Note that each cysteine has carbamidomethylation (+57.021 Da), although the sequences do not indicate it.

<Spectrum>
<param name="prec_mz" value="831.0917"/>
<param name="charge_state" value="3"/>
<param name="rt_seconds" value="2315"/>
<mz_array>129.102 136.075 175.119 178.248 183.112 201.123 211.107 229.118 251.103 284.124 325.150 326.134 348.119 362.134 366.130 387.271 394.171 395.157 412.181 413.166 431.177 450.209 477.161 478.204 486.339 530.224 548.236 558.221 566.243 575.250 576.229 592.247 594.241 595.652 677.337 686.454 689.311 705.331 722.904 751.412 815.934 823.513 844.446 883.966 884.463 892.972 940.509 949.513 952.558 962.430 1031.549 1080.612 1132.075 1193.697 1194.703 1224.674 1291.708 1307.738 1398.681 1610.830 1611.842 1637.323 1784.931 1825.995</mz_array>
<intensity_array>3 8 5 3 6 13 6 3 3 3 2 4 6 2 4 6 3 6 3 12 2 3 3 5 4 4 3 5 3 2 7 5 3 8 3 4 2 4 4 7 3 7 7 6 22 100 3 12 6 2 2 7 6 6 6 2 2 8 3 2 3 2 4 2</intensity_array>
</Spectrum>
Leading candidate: EVN[Deamidated]SYIPGEGHNLQEHSIVLVR (80%)
Precursor neutral mass: 2490.253 Da
Fragment annotation: y16^2+ = 892.972, y16-NH3^2+ = 884.463, a2 = 201.123, y17^2+ = 949.513, b4-H2O = 413.166, y11 = 1307.738, immonium Y = 136.075, y7 = 823.513, y13^2+ = 751.412, b5-H2O = 576.229, y9 = 1080.612, y15^2+ = 844.446, y8 = 952.558, y10 13C = 1194.703, y10 = 1193.697, y20^2+ = 1132.075, internal-N[Deamidated]SY-H2O = 348.119, y3 = 387.271, y16-H2O^2+ = 883.966, b2-H2O = 211.107, y1 = 175.119, internal-PGEGH = 478.204, internal-PGEGHN = 592.247, y6 = 686.454, y12^2+ = 722.904, y4 = 486.339, internal-N[Deamidated]SY = 366.130, b3-H2O = 326.134, y16 = 1784.931, b5 = 594.241, b2 = 229.118, a5 = 566.243, internal-SY = 251.103, internal-PGE = 284.124, y17-H2O^2+ = 940.509, y14^2+ = 815.934, b6-H2O = 689.311, b4 = 431.177

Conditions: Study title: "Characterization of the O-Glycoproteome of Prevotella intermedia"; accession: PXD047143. The sample originates from Prevotella intermedia ATCC 25611 = DSM 20706. Conditions of this sample: strain: ATCC 25611. Proteins were digested with trypsin. The instrument in this experiment was Orbitrap Fusion Lumos.